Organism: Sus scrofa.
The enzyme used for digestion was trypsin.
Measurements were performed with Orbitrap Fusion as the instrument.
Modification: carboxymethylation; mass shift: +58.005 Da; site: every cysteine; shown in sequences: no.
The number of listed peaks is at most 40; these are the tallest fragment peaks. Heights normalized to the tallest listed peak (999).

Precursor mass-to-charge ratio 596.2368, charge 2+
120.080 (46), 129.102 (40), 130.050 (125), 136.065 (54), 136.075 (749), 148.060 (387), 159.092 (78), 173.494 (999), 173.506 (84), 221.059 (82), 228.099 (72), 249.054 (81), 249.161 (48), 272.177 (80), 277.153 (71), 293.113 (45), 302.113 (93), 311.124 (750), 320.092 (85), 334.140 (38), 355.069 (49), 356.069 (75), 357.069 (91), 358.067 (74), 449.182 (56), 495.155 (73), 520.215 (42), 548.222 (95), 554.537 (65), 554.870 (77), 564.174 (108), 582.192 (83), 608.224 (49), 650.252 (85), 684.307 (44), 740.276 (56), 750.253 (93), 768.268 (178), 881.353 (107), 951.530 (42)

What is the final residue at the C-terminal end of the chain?
Glutamate, symbol E.

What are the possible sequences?
SCAFDWIYE
Conf.: 99%
Runners-up: n/a

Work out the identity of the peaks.
y1+ at 148.06, y2+ at 311.12, b2+ at 249.05, b3+ at 320.09, b5+ at 582.19, b6+ at 768.27, b7+ at 881.35, y1-H2O+ at 130.05, y2-H2O+ at 293.11, b5-H2O+ at 564.17, b6-H2O+ at 750.25, a2+ at 221.06, a6+ at 740.28, internal IY-CO at 249.16, internal IY at 277.15, internal DW at 302.11, internal AFD at 334.14, internal FDW at 449.18, internal CAFD at 495.16, immonium F at 120.08, immonium Y at 136.08, immonium W at 159.09

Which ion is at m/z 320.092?
Peak at m/z 320.092, assigned b3+: the first 3 residues (SCA), charge 1+.

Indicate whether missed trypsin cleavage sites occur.
No.

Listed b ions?
b2, b3, b5, b6 and b7.

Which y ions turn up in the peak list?
y1 and y2.